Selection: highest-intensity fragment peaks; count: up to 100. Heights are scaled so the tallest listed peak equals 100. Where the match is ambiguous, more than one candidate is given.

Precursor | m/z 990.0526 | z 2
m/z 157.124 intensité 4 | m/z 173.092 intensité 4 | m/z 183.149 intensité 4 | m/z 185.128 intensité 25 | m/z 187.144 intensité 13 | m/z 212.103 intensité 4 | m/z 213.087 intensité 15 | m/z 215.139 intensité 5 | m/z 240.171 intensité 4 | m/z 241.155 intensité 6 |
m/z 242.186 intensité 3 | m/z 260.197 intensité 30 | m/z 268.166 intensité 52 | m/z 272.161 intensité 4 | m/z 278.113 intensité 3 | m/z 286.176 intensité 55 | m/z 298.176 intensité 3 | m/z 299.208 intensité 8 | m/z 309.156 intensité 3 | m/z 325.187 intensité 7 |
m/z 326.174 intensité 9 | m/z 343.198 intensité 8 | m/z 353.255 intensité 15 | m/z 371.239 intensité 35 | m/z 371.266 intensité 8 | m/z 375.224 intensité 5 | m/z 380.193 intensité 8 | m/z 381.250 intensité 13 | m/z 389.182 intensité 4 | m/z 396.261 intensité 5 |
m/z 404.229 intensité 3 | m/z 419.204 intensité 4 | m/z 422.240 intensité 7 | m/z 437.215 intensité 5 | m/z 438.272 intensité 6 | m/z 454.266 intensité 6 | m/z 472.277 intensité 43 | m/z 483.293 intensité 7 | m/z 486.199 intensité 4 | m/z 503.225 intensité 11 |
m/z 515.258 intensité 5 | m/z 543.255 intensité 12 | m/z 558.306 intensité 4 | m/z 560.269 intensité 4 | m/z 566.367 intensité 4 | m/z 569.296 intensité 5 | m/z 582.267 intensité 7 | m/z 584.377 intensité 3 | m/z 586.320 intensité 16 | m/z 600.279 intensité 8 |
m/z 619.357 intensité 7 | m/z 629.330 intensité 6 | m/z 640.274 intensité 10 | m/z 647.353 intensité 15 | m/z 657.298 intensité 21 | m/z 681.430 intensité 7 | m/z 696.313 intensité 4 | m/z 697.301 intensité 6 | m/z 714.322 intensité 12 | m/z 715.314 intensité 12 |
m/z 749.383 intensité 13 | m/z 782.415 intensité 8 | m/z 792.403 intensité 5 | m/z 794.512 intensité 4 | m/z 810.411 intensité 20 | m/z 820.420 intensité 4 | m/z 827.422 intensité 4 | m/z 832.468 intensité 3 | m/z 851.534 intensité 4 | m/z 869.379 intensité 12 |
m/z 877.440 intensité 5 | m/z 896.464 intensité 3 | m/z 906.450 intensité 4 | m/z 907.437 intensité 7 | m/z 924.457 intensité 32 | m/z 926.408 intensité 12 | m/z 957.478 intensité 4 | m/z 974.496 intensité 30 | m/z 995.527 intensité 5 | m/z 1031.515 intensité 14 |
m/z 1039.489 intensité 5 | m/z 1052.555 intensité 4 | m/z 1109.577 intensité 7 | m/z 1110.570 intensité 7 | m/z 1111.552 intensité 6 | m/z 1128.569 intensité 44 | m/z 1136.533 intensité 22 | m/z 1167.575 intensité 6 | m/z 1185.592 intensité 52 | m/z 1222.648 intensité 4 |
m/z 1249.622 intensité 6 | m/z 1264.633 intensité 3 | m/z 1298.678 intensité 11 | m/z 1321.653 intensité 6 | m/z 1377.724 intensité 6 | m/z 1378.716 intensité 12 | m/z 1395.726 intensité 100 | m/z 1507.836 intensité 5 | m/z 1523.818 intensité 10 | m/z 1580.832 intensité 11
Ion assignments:
ion	m/z
y2	260.197
y3	375.224
y4	472.277
y5	586.320
y6	749.383
y7	820.420
y8	877.440
y9	974.496
y10	1031.515
y11	1128.569
y12	1185.592
y13	1298.678
y14	1395.726
y15	1523.818
y16	1580.832
b2	185.128
b3	286.176
b6	584.377
b7	681.430
b8	794.512
b9	851.534
b16	1507.836
y2-H2O	242.186
y4-H2O	454.266
y5-NH3	569.296
y11-NH3	1111.552
y12-H2O	1167.575
y14-H2O	1377.724
y16-NH3 2+	782.415
b3-H2O	268.166
b4-H2O	381.250
b5-H2O	438.272
b6-H2O	566.367
int(AT)	173.092
int(TI-CO)	187.144
int(NP)	212.103
int(PD)	213.087
int(TI)	215.139
int(TIG)	272.161
int(YN)	278.113
int(IGK)	299.208
int(GPGP)	309.156
int(LGPG)	325.187
int(ATIG)	343.198
int(PGPGA)	380.193
int(PGAY)	389.182
int(IGKP)	396.261
int(PLGPG)	422.240
int(PGAYN)	503.225
int(PGPGAY)	543.255
int(PGAYNP)	600.279
Best candidate: LATIGKPLGPGPGAYNPDLK
Assignment confidence: 99%
Modified residues: none; Elemental formula: C91H147N23O26; Calculated mass: 1978.0888 Da; Matched intensity: 64%; Observed mass: 1978.091 Da; Residues the ladder does not order: L1-A2, L19-K20

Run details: The sample: organism: Cuerna striata; material: spermatostyles (pooled from several males); extract: SDS-PAGE gel slice, in-gel tryptic digest; fraction: gel slice 2. Digestion enzyme: trypsin. Acquired on Orbitrap Fusion Lumos.